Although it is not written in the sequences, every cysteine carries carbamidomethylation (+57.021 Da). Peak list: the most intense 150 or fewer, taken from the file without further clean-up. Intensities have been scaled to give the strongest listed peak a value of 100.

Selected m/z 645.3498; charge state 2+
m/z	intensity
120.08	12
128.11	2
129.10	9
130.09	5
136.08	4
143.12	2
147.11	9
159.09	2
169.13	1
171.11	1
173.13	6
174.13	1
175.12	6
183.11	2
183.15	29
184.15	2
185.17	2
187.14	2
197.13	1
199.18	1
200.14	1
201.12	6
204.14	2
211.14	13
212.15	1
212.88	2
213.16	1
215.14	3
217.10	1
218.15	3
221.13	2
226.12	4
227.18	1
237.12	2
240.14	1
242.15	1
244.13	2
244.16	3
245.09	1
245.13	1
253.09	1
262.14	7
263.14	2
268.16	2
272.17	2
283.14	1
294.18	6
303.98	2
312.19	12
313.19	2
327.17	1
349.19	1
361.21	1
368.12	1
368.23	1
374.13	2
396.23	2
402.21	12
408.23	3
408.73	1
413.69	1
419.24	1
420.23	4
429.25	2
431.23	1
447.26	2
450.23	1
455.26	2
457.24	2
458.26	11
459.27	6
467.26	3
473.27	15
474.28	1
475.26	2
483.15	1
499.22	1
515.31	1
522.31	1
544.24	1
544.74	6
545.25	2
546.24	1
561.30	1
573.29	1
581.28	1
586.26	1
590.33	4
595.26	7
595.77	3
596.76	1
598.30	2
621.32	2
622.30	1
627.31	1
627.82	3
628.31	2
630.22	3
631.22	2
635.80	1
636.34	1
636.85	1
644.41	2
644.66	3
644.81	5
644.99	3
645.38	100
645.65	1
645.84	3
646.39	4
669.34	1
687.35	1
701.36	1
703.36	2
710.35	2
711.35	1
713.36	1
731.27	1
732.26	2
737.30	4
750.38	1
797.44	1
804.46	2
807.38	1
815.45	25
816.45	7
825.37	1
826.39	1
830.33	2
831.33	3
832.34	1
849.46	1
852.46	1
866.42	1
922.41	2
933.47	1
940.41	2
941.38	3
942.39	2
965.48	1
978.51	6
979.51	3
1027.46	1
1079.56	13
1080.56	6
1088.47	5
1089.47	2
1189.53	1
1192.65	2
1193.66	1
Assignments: y(1)+ +K (147.11) | y(2)+ +A (218.15) | y(3)+ +M (349.19) | y(4)+ +A (420.23) | y(6)+ +GL (590.33) | y(8)+ +PQ (815.45) | y(8)++ (408.23) | y(9)+ +Y (978.51) | y(10)+ +T (1079.56) | b(2)+ +PI (211.14) | b(3)+ +T (312.19) | b(4)+ +Y (475.26) | y(1)-H2O+ (129.10) | y(1)-NH3+ (130.09) | y(2)-H2O+ (200.14) | y(2)-NH3+ (201.12) | y(7)-NH3+ (701.36) | b(3)-H2O+ (294.18) | b(4)-H2O+ (457.24) | b(8)-H2O+ (852.46) | a(2)+ (183.15) | GL-CO internal (143.12) | GL internal (171.11) | IT-CO internal (187.14) | IT-H2O internal (197.13) | IT internal (215.14) | PQ internal (226.12) | GLA internal (242.15) | PQG internal (283.14) | PQGL internal (396.23) | PQGLA internal (467.26) | PQGLAM internal (598.30) | Y immonium (136.08) | a(2)+ 13C (184.15) | b(2)+ 13C (212.15) | b(3)+ 13C (313.19) | y(8)++ 13C (408.73) | y(8)+ 13C (816.45) | y(9)+ 13C (979.51) | y(10)+ 13C (1080.56)
Sequence: PITYPQGLAMAK - 99%
Calculated monoisotopic mass: 1288.6849 Da | Matched intensity: 37% | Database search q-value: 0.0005 | From protein: Ras-related C3 botulinum toxin substrate 1 (RAC1, P63000) | Location: 136-147 | Neutral mass: 1288.685 Da | Specificity: one end was not made by the enzyme

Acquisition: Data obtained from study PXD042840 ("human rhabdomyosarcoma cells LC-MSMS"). Organism of origin: Homo sapiens. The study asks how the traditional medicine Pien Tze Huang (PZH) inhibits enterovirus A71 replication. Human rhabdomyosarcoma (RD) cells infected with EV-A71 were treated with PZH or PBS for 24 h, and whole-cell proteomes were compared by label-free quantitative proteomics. Sample conditions: run type: blank. Digestion was done with trypsin. Fragmentation was carried out by HCD, with Q Exactive HF as the instrument.